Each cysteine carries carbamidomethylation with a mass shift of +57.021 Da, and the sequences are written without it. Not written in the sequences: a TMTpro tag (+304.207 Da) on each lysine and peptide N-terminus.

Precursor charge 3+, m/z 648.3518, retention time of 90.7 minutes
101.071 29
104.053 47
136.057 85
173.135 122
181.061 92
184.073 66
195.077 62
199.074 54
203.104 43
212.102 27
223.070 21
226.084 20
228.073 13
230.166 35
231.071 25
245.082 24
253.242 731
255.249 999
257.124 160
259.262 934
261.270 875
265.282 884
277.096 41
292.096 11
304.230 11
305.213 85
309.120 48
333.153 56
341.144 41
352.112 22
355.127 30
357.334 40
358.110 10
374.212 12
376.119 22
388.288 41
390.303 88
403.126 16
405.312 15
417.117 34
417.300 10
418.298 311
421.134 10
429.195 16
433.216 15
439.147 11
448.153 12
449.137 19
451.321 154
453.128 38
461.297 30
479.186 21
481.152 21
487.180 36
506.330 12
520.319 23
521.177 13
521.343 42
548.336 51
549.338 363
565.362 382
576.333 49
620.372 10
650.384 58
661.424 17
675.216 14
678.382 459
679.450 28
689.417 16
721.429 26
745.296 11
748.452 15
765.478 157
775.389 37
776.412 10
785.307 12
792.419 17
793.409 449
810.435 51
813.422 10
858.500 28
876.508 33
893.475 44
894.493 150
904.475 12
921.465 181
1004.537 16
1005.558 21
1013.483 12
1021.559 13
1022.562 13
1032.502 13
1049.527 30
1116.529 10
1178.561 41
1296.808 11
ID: IMEDQQESLNK (secure, 99%)
PTMs: only the fixed ones | Mass error: +0.5 ppm | Intensity explained: 32% | Source protein: Lupus La protein homolog (Ssb, G3GU92) | Location: 317-327 | Stretches of unproven order: S8-L9
Explained peaks:
  451.321 y1
  565.362 y2
  765.478 y4
  418.298 b1
  549.338 b2
  678.382 b3
  793.409 b4
  921.465 b5
  1049.527 b6
  1178.561 b7
  548.336 y2-NH3
  661.424 y3-NH3
  748.452 y4-NH3
  876.508 y5-H2O
  1005.558 y6-NH3
  775.389 b4-H2O
  1032.502 b6-NH3
  390.303 a1
  521.343 a2
  650.384 a3
  893.475 a5
  376.119 MED internal
  101.071 immonium Q
  104.053 immonium M
  305.213 tag ion

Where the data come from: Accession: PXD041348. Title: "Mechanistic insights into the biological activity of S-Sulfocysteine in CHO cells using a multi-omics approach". Source species: Cricetulus griseus. Experimental condition: run type: fraction series; strain: CHO-K1 GS; material: cells; extract: tryptic peptides, high pH reversed-phase fraction; fraction: fraction 2. The sample was digested using trypsin. Acquired on timsTOF Pro.